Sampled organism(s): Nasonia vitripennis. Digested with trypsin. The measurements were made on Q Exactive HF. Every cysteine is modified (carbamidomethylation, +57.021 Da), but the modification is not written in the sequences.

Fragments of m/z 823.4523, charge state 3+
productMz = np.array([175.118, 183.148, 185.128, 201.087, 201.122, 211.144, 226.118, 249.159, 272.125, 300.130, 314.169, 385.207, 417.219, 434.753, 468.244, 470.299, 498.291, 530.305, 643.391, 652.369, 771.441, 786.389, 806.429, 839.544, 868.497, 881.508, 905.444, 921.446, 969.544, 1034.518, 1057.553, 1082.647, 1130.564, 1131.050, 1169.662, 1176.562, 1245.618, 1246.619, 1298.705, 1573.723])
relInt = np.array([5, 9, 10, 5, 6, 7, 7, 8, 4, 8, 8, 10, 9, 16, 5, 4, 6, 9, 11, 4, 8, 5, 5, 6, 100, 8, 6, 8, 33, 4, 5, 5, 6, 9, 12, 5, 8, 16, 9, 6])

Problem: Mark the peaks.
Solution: y1 +R (175.12), y4 +NAG (417.22), y5 +I (530.31), y6 +L (643.39), y7 +Q (771.44), y8 +P (868.50), y8 2+ (434.75), y9 +T (969.54), y11 +SL (1169.66), y12 +E (1298.71), b2 +LA (185.13), b3 +E (314.17), b4 +A (385.21), b5 +L (498.29), b11 (1057.55), b7-H2O (652.37), a5 (470.30), AE internal (201.09), SL internal (201.12), PQ internal (226.12), AEA internal (272.13)

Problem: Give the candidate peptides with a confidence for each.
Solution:
#1 LAEALTATASQLESLTPQLINAGR (very strong, 99%)